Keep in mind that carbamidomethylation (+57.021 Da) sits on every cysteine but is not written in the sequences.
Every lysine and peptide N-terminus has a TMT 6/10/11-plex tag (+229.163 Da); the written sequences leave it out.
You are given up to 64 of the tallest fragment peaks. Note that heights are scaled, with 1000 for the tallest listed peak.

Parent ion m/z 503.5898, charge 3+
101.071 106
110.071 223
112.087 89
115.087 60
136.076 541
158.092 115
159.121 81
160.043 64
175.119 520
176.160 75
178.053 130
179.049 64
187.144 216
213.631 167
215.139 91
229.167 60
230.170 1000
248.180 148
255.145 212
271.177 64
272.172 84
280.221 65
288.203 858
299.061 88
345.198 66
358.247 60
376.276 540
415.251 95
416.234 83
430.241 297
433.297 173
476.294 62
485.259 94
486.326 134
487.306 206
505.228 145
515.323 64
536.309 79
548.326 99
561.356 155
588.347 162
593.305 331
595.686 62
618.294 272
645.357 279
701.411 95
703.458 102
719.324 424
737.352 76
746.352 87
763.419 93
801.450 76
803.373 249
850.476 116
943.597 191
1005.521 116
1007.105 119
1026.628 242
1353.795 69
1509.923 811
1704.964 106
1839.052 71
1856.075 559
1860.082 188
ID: DASDQGLYSAPR, 99%
Formula: C61[13C]4H102N17[15N]O23
Monoisotopic mass: 1507.7470 Da
Precursor error: +0.4 ppm
Source protein: 3-mercaptopyruvate sulfurtransferase (MPST, P25325)
Cleavage: one end was not made by the enzyme
Order not shown by the fragments: S3-D4, S9-A10
Annotation: 101.071 imm(Q) | 112.087 imm(R-NH3) | 136.076 imm(Y) | 158.092 y1-NH3 | 175.119 y1 | 230.170 whole tag | 255.145 y2-NH3 | 272.172 y2 | 345.198 b1 | 416.234 b2 | 430.241 y4 | 485.259 b3-H2O | 593.305 y5 | 618.294 b4 | 746.352 b5 | 803.373 b6

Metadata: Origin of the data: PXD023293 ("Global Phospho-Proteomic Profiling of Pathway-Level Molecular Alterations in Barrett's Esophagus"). The sample material stems from Homo sapiens. Experimental condition: material: esophageal biopsy; multiplexed: Barrett's esophagus, paired adjacent normal and non-Barrett's control biopsies. Proteolytic enzyme: trypsin. Instrument = Q Exactive HF-X. Processing: isotope clusters collapsed and converted to charge 1; other peaks left as measured.